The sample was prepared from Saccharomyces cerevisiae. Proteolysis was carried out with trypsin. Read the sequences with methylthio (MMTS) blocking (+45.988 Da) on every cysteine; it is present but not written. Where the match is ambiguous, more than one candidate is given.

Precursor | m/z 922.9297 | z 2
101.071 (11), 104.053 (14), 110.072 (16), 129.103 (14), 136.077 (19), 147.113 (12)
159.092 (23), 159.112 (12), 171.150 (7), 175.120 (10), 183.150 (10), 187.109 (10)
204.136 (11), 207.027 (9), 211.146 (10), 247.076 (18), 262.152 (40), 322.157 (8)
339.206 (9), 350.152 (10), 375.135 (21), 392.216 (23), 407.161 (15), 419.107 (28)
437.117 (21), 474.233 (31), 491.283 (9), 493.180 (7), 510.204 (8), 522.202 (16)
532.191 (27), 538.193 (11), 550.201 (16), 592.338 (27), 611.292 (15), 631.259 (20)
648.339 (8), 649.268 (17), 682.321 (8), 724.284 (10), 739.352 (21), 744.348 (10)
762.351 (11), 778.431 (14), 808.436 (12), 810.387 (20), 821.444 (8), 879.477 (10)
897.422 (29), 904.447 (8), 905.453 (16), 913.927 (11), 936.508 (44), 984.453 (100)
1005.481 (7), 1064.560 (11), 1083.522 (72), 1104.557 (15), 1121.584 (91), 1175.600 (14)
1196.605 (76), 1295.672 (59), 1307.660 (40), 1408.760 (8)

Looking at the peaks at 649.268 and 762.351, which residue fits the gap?
gap=113.083; residue=leucine or isoleucine (L/I); residue mass=113.084

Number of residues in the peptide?
It has 18 residues.

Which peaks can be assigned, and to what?
984.453 [y10], 1196.605 [y12], 1083.522 [y11], 1295.672 [y13], 262.152 [y2], 474.233 [y4], 897.422 [y9], 419.107 [b4-H2O], 532.191 [b5-H2O], 437.117 [b4], 739.352 [y7], 810.387 [y8], 631.259 [b6-H2O], 649.268 [b6], 550.201 [b5], 110.072 [imm. H], 611.292 [y5], 159.112 [internal VS-CO], 762.351 [b7], 913.927 [precursor-H2O^2+], 744.348 [b7-H2O], 187.109 [internal VS], 175.120 [y1], 207.027 [b2], 1408.760 [y14], 648.339 [y13^2+], 493.180 [internal CETI]

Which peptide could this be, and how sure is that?
GCETIVLVSSAGAHPDSR
Confidence: 0.90
Close rivals: none found

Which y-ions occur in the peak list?
y1, y2, y4, y5, y7, y8, y9, y10, y11, y12, y13 and y14.